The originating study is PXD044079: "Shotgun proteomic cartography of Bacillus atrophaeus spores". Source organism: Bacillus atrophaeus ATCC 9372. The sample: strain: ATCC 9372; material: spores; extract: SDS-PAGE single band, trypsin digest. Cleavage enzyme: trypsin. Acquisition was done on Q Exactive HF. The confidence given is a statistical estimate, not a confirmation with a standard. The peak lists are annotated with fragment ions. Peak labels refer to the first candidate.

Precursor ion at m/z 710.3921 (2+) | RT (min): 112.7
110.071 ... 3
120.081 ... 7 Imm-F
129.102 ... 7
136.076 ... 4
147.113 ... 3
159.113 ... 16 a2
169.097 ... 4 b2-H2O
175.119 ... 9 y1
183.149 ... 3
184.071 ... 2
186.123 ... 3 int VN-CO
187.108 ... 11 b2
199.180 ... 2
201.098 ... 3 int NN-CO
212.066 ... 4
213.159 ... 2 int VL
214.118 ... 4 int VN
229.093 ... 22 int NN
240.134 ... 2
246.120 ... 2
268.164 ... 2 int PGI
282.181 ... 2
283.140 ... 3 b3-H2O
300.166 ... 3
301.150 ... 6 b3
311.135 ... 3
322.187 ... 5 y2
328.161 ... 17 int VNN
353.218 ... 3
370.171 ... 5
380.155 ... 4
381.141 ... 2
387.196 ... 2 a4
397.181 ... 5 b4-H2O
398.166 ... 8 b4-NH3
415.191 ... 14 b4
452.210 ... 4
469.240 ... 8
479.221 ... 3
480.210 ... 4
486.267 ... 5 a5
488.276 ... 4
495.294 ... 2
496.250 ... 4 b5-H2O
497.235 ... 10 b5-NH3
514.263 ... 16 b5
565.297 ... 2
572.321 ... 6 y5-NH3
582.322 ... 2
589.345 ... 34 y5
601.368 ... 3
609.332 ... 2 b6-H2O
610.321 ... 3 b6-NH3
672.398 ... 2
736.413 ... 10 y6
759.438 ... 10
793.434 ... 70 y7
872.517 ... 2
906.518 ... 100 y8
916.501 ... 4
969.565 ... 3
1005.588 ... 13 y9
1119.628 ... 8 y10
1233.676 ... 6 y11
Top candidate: SVNNVLGFPGIFR
ID confidence: high, 99%
Modified residues: none | Precursor mass error: +1.8 ppm | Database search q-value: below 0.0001 | Source protein: NAD-dependent malic enzyme (Conversion of malate into pyruvate) (BATR1942_10060, A0ABN3ZAC8) | Taxon: Bacillus atrophaeus | Observed mass: 1418.770 Da | Order not fixed by the main ion series: S1-V2, P9-I11